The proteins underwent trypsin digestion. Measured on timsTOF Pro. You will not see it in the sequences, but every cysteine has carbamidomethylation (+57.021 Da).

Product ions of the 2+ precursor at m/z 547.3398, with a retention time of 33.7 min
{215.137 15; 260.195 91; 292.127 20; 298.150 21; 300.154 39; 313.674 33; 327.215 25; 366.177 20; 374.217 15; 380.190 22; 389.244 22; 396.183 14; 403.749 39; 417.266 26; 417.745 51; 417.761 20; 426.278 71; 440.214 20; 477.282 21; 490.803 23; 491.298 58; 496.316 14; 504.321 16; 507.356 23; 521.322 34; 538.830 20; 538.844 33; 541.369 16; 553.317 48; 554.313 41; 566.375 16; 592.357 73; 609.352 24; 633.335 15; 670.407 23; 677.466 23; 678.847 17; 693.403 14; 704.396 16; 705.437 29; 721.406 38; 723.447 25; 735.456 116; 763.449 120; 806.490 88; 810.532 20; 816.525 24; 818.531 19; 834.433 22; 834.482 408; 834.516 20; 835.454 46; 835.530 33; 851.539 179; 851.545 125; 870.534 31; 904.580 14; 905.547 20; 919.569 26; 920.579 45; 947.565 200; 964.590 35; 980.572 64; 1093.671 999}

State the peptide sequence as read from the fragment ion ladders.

Charge 2+ and m/z 547.3398 put the neutral mass of the precursor at 1092.665 Da.

y series (read from the C-terminus; start 19.018, water plus a proton):
y2 260.195: +241.177 = a gap (could be K + L/I, in either order)
y ion 541.369: +281.174 = a gap that this step does not resolve
y ion 851.545: +310.176 = a gap that this step does not resolve
y ion 980.572: +129.027 = E
From the last y ion up to MH+: 113.10 = L/I

b ladder as read from the N-terminus, with a proton (1.007) as the base:
b ion 300.154: +299.147 = a gap (could be L/I + W, in either order)
b ion 553.317: +253.163 = a gap (could be P + R, in either order)
b ion 763.449: +210.132 = a gap (could be L/I + P, in either order)
b ion 834.482: +71.033 = A
b ion 947.565: +113.083 = L/I
Interval from the last b ion to the full peptide (MH+ less H2O): 128.10 = K

Between the cleavages of b 300.154 and y 851.545, by the precursor mass: 57.02 = G

From these steps alone: LEG[253.163][210.132]ALK. Leu and Ile weigh the same, so both are written L.

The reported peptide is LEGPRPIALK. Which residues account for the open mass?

- PR: calculated 253.154, observed 253.163
- PI: calculated 210.137, observed 210.132
The peptide's calculated mass is 1092.666 Da.

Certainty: 0.99
Annotation:
* 260.195 = y2 +LK
* 541.369 = y5 +PIA
* 851.545 = y8 +GPR
* 426.278 = y8^2+
* 980.572 = y9 +E
* 490.803 = y9^2+
* 300.154 = b3 +LEG
* 553.317 = b5 +PR
* 763.449 = b7 +PI
* 834.482 = b8 +A
* 417.745 = b8^2+
* 947.565 = b9 +L
* 834.516 = y8-17
* 417.761 = y8-17^2+
* 633.335 = b6-17
* 215.137 = a2
* 806.490 = a8
* 919.569 = a9
* 538.830 = p-17^2+
* 1093.671 = p